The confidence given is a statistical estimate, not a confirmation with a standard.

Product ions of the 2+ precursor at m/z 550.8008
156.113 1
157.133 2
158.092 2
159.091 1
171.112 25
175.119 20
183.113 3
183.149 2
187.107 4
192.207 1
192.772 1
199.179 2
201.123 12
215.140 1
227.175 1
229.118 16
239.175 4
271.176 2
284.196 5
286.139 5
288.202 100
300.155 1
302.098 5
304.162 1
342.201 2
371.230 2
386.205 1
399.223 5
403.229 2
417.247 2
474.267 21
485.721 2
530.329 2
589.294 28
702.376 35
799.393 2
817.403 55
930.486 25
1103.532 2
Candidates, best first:
- GLLDLDADIR (99%)
PTMs: none | Monoisotopic mass: 1099.5873 Da | Precursor error: -0.3 ppm | Cleavages seen: 8 of 9 | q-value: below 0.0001 | Taxon: Pseudomonas aeruginosa | Precursor neutral mass: 1099.587 Da | Order taken from the database: G1-L2
Identified fragments: 288.202 (y2) | 817.403 (y7) | 702.376 (y6) | 589.294 (y5) | 171.112 (b2) | 930.486 (y8) | 474.267 (y4) | 175.119 (y1) | 229.118 (int. LD) | 201.123 (int. LD-28) | 284.196 (b3) | 399.223 (b4) | 302.098 (int. DAD) | 158.092 (y1-17) | 271.176 (y2-17) | 403.229 (y3) | 799.393 (y7-18) | 342.201 (int. LLD) | 371.230 (a4) | 199.179 (int. LL-28) | 227.175 (int. LL) | 300.155 (int. LDA) | 386.205 (y3-17)

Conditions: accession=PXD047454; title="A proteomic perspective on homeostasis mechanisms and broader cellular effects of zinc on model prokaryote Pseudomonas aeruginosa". The sample derives from Pseudomonas aeruginosa PAO1. Experimental condition: material: cells; medium: M9 minimal medium; time: 16 h (mid-log phase). The enzyme used for digestion was trypsin. Measurements were performed with Q Exactive as the instrument.